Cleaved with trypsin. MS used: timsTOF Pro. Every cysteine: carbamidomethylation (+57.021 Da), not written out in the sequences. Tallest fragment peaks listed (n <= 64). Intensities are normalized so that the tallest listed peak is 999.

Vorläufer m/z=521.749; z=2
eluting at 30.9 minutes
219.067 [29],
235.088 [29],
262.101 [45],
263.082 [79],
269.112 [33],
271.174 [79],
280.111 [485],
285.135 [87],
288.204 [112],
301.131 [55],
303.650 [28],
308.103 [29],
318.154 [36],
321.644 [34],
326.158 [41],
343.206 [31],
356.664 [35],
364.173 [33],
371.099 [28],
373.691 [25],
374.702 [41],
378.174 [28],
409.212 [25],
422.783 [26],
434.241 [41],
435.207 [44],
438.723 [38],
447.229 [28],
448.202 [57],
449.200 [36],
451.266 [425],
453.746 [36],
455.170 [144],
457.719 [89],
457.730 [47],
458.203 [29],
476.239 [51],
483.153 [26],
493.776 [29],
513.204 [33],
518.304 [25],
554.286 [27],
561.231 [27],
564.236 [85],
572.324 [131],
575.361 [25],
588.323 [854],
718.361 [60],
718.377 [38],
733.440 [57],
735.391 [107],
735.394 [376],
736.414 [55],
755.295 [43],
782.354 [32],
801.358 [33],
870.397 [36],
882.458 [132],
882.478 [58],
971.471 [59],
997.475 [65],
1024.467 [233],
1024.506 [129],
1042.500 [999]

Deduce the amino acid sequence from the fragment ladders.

Precursor record: m/z 521.749 | charge 2+ | neutral mass 1041.483 Da.

The y-ion series, read from the C-terminus, with a start of 19.018 (water plus a proton):
y2 288.204: +269.186 = a mass that would fit L/I + R
y3 451.266: +163.062 = Y
y4 588.323: +137.057 = H
y5 735.394: +147.071 = F
y6 882.458: +147.064 = F
Final y -> MH+: 160.03 = C(+57.02)

b series, N-terminal end first, starting from the mass of a proton (1.007):
b2 308.103: +307.096 = a mass that would fit C(+57.02) + F
b3 455.170: +147.067 = F
b5 755.295: +300.125 = a mass that would fit H + Y, or N + W
What remains between the final b ion and the whole peptide (MH+, less water)? 269.19 = a mass that would fit L/I + R

From these steps alone: CFFHY[269.186].

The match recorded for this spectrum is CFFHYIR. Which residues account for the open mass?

IR accounts for the 269.186 gap (calc. 269.185).
The whole peptide comes to 1041.485 Da, against 1041.483 measured.

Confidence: secure, 99%
Peak identities:
588.323: y4
280.111: a2
451.266: y3
735.394: y5
455.170: b3
882.458: y6
288.204: y2
285.135: FH internal
271.174: y2-NH3
718.361: y5-NH3
755.295: b5
434.241: y3-NH3
308.103: b2